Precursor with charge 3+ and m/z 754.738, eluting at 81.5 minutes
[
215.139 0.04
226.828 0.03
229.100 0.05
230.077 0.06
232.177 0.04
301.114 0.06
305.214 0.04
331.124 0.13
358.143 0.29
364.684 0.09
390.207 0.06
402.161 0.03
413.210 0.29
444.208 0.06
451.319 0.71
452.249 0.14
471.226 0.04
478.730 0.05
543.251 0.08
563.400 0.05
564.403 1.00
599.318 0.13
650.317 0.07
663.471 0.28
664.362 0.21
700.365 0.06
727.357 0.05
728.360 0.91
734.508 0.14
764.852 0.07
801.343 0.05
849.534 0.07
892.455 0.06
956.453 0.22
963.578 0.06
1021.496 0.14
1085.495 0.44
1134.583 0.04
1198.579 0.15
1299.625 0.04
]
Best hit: (+304.21)-M(+15.99)FEPMELTNDAVIK(+304.21) (99%)
Molecular formula: C88[13C]14H166N18[15N]4O30S2 | Matched intensity: 86% | Measured neutral mass: 2261.192 Da
Marked peaks:
- y(2), 564.403
- b(3), 728.360
- y(1), 451.319
- b(6), 1085.495
- internal EPM, 358.143
- y(3), 663.471
- b(5), 956.453
- b(3)-CH4SO, 664.362
- b(7), 1198.579
- y(4), 734.508
- b(1), 452.249
- b(6)-CH4SO, 1021.496
- internal TND, 331.124
- b(2), 599.318
- y(5), 849.534
- b(5)-CH4SO, 892.455
- internal NDA, 301.114
- y(6), 963.578
- internal ND, 230.077
- internal LTND, 444.208
- a(3), 700.365
- internal PM, 229.100
- internal PMEL, 471.226
- whole tag, 305.214
- b(8), 1299.625
- internal LT, 215.139
- b(7)-CH4SO, 1134.583
- internal TNDA, 402.161

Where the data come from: enzyme=trypsin. Which instrument? Orbitrap Fusion Lumos.